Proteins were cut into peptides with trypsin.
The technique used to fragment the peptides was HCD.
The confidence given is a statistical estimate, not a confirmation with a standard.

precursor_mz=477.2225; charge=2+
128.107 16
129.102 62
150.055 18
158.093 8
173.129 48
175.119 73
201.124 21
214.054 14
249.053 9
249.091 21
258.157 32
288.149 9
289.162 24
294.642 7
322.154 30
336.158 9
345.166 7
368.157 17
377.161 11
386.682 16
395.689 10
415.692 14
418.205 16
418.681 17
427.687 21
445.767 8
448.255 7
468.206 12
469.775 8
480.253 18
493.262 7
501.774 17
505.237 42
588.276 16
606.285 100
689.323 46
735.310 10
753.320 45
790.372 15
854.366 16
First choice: VTM(ox)TSEGGR
Est. probability: 0.99
Other candidates: n/a
Theoretical neutral mass: 952.4284 Da
Matched intensity: 66%
Backbone bonds with an ion: 7 of 8
Peak assignments:
- 158.093: y1-NH3
- 173.129: a2
- 175.119: y1
- 201.124: b2
- 249.091: internal TM(ox)
- 289.162: y3
- 294.642: y6-H2O^2
- 345.166: y7-CH4SO^2
- 368.157: y7-H2O^2
- 377.161: y7^2
- 395.689: y8-CH4SO^2
- 418.205: y4
- 418.681: y8-H2O^2
- 427.687: y8^2
- 505.237: y5
- 588.276: y6-H2O
- 606.285: y6
- 689.323: y7-CH4SO
- 735.310: y7-H2O
- 753.320: y7
- 790.372: y8-CH4SO
- 854.366: y8